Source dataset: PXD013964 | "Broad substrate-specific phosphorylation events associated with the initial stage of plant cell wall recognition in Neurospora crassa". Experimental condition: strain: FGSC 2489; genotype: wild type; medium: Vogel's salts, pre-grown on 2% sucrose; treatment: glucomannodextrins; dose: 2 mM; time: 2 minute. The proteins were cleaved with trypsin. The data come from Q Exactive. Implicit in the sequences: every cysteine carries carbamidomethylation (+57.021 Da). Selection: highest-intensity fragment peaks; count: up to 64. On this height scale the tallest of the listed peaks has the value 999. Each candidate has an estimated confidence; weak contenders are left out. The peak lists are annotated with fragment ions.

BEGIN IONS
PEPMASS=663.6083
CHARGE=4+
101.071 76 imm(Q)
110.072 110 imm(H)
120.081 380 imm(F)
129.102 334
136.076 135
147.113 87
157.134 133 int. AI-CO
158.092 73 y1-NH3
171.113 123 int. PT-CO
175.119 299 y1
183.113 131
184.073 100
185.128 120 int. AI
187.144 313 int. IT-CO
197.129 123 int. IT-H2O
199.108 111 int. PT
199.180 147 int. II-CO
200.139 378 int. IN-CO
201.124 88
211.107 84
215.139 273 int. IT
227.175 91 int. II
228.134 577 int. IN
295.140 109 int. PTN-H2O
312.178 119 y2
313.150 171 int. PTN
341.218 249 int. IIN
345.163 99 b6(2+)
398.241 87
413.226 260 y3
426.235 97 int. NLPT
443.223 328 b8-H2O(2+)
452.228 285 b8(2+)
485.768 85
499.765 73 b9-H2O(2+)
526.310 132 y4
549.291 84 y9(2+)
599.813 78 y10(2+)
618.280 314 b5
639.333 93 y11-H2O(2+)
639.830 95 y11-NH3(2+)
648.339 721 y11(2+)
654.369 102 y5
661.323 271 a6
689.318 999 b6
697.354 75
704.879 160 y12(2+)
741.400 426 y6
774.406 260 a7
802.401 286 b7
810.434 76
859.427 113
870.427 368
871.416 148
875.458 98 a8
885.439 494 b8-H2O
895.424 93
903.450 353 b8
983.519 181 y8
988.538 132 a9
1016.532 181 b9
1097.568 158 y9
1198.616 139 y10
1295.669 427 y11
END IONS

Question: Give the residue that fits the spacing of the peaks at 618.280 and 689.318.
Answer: The gap is 71.038, which matches alanine (A), residue mass 71.037.

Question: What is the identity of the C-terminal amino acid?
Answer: Arginine (R).

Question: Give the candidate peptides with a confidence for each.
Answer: RCPFGAITIINLPTNLESQITHR
Certainty: 99%